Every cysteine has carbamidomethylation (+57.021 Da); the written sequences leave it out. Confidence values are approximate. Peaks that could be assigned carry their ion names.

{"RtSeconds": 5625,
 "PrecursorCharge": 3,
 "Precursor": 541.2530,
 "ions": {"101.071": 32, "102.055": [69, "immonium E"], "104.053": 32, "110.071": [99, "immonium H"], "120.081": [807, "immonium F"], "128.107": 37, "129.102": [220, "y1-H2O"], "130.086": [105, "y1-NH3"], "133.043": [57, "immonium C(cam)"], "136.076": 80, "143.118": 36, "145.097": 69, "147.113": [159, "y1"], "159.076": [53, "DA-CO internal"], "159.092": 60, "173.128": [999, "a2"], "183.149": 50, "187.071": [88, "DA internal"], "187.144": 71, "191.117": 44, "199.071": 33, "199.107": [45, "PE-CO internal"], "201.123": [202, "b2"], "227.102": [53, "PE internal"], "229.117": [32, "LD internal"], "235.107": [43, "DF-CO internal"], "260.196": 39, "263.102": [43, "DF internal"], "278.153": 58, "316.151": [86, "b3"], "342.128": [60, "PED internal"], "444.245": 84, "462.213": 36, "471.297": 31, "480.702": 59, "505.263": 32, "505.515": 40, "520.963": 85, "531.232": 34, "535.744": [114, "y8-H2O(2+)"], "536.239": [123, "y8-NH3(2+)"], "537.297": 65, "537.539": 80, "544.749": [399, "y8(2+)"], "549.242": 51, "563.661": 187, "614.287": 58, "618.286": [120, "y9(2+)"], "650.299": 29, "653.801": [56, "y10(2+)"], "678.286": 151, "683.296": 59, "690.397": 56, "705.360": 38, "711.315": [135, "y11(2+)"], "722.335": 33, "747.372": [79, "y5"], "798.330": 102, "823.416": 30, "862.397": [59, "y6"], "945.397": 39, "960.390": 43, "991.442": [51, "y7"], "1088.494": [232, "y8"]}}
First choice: SLDAFPEDFCRHK
Assignment confidence: secure, 99%
Mods: only the fixed ones | Intensity explained: 69% | Bond coverage: 8 of 12 | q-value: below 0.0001 | Protein's organism: Homo sapiens | Residues whose order the peaks leave open: S1-L2, F9-H12
Apparently also in the isolation window: RM(+15.99)TGSEFDFEEMK (3+), giving y2 278.153, b4 462.213, b5 549.242, b6 678.286, y6 798.330, y7 945.397

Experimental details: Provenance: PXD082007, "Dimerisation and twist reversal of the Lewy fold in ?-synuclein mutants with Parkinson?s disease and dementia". The sample comes from Homo sapiens. Conditions of this sample: material: brain; extract: sarkosyl-insoluble fraction; clinical group: Parkinson's disease; method: label-free LC-MS/MS, Q Exactive Plus. Proteins were proteolysed with trypsin. Fragment ions were generated by HCD.